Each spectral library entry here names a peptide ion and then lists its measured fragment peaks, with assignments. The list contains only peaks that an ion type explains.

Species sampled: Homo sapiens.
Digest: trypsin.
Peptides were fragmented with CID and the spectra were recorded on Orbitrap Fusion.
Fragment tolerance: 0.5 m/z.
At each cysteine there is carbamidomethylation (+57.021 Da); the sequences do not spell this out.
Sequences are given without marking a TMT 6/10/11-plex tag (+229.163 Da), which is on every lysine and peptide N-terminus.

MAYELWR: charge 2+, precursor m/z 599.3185
175.1	5% y1
333.3	6% a1
344.2	10% y2-NH3
361.2	17% y2 or b1
432.3	18% b2
474.3	42% y3
475.4	6% y3 13C
586.3	4% y4-NH3
590.3	27% p-H2O^2+
724.3	61% b4
725.4	8% b4 13C
837.5	100% y6
ID confidence: high, 90%

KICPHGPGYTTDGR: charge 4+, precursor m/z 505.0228
232.2	20% y2
347.3	5% y3
431.1	9% b3^2+ or y4-NH3
433.9	16% y8^2+
436.1	12% b8^3+
448.2	4% y4
462.4	15% y9^2+
490.4	9% b9^3+
548.0	53% b5^2+
549.3	13% y5
550.4	2% y5 13C
576.6	29% b6^2+
596.2	100% b12^3+
735.1	2% b9^2+
866.3	4% y8
ID confidence: very high, 99%

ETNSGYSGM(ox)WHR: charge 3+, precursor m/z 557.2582
498.2	8% y3
540.1	51% y9-H2O^2+ or y9-NH3^2+
548.6	100% y9^2+
551.5	40% p-H2O^3+
661.3	7% b4
702.3	18% y5
718.2	23% b5
789.3	12% y6
ID confidence: very high, 98%

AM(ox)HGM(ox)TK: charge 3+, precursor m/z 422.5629
293.1	21% b3^2+
301.2	24% b1
321.8	35% b4^2+
395.5	100% b5^2+
416.6	72% p-H2O^3+
477.3	36% y2
585.2	25% b3
ID confidence: high, 95%

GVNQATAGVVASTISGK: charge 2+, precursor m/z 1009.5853
433.3	41% y2
500.2	32% b3
520.3	80% y3
521.3	25% y3 13C
628.3	63% b4
633.3	28% y4
699.3	66% b5
700.4	33% b5 13C
734.4	28% y5
800.2	63% b6
821.4	62% y6
853.3	18% b7-H2O
871.2	53% b7
892.3	92% y7
928.2	65% b8
991.3	100% y8
1027.3	71% b9
1126.3	70% b10
1147.4	73% y10
1197.4	35% b11
1218.4	36% y11
1319.6	54% y12
1368.7	18% b13-NH3
1390.7	35% y13
1480.8	19% b14-H2O
ID confidence: very high, 99%